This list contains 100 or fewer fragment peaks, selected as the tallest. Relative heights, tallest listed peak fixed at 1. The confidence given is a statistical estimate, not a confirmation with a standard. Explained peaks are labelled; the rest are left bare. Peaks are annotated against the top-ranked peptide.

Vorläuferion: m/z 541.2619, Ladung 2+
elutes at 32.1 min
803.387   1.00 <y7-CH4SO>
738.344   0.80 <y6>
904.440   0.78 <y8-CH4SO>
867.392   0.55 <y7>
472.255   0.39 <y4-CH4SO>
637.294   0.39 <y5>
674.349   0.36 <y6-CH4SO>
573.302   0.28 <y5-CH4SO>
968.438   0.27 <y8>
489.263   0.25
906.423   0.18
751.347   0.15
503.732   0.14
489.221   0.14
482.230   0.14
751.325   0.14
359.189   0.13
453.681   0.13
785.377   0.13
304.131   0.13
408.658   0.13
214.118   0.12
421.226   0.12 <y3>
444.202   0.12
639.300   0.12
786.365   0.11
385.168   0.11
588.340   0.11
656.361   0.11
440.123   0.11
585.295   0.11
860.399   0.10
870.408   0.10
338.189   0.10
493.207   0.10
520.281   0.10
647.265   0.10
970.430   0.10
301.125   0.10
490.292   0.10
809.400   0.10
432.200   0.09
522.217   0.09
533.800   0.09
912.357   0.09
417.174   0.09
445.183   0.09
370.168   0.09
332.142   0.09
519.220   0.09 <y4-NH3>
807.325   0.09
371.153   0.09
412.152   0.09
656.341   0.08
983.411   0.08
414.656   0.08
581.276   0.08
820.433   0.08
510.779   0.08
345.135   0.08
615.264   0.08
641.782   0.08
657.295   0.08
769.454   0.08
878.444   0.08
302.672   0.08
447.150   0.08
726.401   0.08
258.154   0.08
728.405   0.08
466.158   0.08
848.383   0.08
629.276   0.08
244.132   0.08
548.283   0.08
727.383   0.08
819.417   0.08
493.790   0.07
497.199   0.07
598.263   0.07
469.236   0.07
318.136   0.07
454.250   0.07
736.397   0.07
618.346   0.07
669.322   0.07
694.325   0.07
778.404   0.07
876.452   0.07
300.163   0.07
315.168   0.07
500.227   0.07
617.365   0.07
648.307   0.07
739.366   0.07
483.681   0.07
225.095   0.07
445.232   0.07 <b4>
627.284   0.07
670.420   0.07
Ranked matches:
1. ITETTDVM(+15.99)R (firm)
PTMs: oxidation on M8
Elemental formula: C43H76N12O18S
Share of listed intensity explained: 38%
Bonds covered: 5 of 8
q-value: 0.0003
Order taken from the database: T5-D6, V7-R9

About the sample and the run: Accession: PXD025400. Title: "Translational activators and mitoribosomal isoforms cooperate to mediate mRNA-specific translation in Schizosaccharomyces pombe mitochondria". The biological material was derived from Schizosaccharomyces pombe 927. The sample: material: mitochondria; extract: anti-cMyc immunoprecipitate. The protease here was trypsin. The measurements were made on timsTOF Pro.